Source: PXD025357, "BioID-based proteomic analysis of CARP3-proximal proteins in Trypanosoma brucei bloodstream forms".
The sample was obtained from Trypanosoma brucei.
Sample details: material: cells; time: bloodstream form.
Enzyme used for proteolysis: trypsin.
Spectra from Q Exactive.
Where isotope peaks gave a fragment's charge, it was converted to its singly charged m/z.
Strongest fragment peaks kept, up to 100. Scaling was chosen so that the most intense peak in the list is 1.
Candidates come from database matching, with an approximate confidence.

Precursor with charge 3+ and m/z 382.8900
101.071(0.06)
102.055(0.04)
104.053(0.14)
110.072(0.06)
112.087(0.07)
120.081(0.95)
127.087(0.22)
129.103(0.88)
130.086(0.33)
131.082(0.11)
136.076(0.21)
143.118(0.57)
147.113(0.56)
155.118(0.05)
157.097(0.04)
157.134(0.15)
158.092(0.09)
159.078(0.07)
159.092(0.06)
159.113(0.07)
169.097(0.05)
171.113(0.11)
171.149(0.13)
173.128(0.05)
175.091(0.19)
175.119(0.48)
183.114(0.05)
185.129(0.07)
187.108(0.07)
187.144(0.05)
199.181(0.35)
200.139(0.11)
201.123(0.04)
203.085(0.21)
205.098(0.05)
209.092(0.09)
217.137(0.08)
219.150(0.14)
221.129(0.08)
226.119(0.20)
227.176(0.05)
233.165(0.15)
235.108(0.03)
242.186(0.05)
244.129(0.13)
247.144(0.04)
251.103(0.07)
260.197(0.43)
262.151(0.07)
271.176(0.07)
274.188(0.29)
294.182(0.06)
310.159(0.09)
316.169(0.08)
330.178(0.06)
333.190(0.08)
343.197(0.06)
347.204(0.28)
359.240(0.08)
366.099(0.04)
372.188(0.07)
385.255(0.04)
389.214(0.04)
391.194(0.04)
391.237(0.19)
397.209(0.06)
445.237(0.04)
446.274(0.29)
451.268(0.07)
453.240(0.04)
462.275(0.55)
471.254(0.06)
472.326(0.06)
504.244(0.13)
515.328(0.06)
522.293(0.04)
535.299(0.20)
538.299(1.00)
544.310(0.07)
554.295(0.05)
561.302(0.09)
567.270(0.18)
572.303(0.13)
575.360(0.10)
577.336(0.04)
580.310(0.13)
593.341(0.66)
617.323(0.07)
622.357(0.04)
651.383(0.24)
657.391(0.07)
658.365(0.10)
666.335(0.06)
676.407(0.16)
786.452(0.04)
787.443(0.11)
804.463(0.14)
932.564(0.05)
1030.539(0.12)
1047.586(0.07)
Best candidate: VDKQTLAMLK, probability 99%
Mods: none | Elemental formula: C50H91N13O15S | Calculated mass: 1145.6478 Da | Bond coverage: 9 of 9 | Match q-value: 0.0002 | Protein: 40S ribosomal protein S17, putative (Tb11.01.3675, Q382Z8) | Observed mass: 1145.648 Da
Fragment assignments:
101.071	Q immonium
104.053	M immonium
129.103	y1-H2O
130.086	y1-NH3
147.113	y1
187.108	a2
242.186	y2-H2O
260.197	y2
316.169	internal LAM
343.197	b3
372.188	internal DKQ
391.237	y3
462.275	y4
471.254	b4
544.310	a5
554.295	b5-H2O
572.303	b5
575.360	y5
676.407	y6
786.452	y7-H2O
787.443	y7-NH3
804.463	y7
932.564	y8
1047.586	y9